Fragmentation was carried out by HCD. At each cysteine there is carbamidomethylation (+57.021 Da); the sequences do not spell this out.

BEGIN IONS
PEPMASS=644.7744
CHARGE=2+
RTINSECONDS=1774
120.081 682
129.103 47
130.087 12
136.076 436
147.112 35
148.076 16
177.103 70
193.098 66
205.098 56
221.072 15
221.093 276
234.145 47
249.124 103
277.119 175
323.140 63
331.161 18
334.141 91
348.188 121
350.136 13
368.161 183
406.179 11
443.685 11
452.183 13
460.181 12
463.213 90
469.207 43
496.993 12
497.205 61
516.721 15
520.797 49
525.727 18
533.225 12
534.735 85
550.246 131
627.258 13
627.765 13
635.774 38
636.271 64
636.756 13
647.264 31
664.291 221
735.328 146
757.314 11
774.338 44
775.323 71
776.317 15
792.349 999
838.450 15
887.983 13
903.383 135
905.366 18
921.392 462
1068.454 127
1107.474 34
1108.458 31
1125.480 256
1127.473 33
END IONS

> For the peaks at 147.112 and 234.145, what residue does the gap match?
The gap is 87.033, which matches serine (S), residue mass 87.032.

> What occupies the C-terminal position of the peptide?
Residue: lysine (K).

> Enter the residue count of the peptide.
12 residues in total.

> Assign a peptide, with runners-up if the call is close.
YGFEGANSN[Deamidated]NSK [95%]

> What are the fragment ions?
y1 147.112
y2 234.145
y3 348.188
y4 463.213
y5 550.246
y6 664.291
y7 735.328
y8 792.349
y9 921.392
y10 1068.454
y10^2 534.735
y11 1125.480
b2 221.093
b3 368.161
b4 497.205
y1-H2O 129.103
y1-NH3 130.087
y3-NH3 331.161
y5-NH3 533.225
y6-NH3 647.264
y8-H2O 774.338
y8-NH3 775.323
y9-H2O 903.383
y10-H2O^2 525.727
y11-H2O 1107.474
y11-NH3 1108.458
a2 193.098
a4 469.207
p-H2O^2 635.774
internal GF-CO 177.103
internal GF 205.098
internal FE-CO 249.124
internal FE 277.119
internal GFE 334.141
immonium F 120.081
immonium Y 136.076